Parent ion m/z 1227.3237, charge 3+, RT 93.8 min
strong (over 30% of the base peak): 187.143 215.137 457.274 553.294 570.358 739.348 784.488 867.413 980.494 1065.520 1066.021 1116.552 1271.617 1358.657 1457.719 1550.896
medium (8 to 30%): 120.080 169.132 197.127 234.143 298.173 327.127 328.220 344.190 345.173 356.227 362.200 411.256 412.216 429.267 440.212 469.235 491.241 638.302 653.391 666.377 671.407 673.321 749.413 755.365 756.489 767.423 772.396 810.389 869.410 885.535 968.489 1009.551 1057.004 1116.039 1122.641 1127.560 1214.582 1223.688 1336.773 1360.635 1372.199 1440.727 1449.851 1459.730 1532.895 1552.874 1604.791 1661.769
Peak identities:
m/z 234.143: y2
m/z 362.200: y3
m/z 491.241: y4
m/z 638.302: y5
m/z 739.348: y6
m/z 810.389: y7
m/z 867.413: y8
m/z 980.494: y9
m/z 1127.560: y10
m/z 1214.582: y11
m/z 1271.617: y12
m/z 1358.657: y13
m/z 1457.719: y14
m/z 1604.791: y15
m/z 1065.520: y21 2+
m/z 1116.039: y22 2+
m/z 215.137: b2
m/z 328.220: b3
m/z 429.267: b4
m/z 671.407: b5
m/z 784.488: b6
m/z 1223.688: b10
m/z 1336.773: b11
m/z 1449.851: b12
m/z 1550.896: b13
m/z 344.190: y3-H2O
m/z 345.173: y3-NH3
m/z 1057.004: y21-NH3 2+
m/z 197.127: b2-H2O
m/z 411.256: b4-H2O
m/z 653.391: b5-H2O
m/z 1532.895: b13-H2O
m/z 187.143: a2
m/z 756.489: a6
m/z 298.173: int(TPV)
m/z 327.127: int(PDN)
m/z 356.227: int(K(+114.04)I)
m/z 440.212: int(IPDN)
m/z 457.274: int(LTK(+114.04))
m/z 469.235: int(PVTGN)
m/z 553.294: int(PDNII)
m/z 570.358: int(ILTK(+114.04))
m/z 666.377: int(PDNIIL)
m/z 120.080: imm(F)
m/z 1066.021: y21 2+ 13C
Top candidate: TILTK(+114.04)IPDNIILTPVTGNGFVSGSFIGATFEQSK - very strong, 99%
PTMs: a diglycine remnant of ubiquitin on K5
Formula: C167H267N41O52
Precursor mass error: -0.4 ppm
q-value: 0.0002
Order not fixed by the main ion series: T1-I2, P7-I10, P14-G19, S33-K34

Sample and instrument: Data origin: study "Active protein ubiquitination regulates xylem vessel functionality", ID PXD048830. The sample is from Arabidopsis thaliana. Sample conditions: material: seedling; treatment: dexamethasone (DEX); dose: 10 uM; time: 6 h; medium: Murashige and Skoog medium; extract: ubiquitin remnant (K-ε-GG) peptide immunoprecipitation. The digest was prepared with trypsin. For these measurements the instrument was Q Exactive Plus and fragmentation was done by HCD.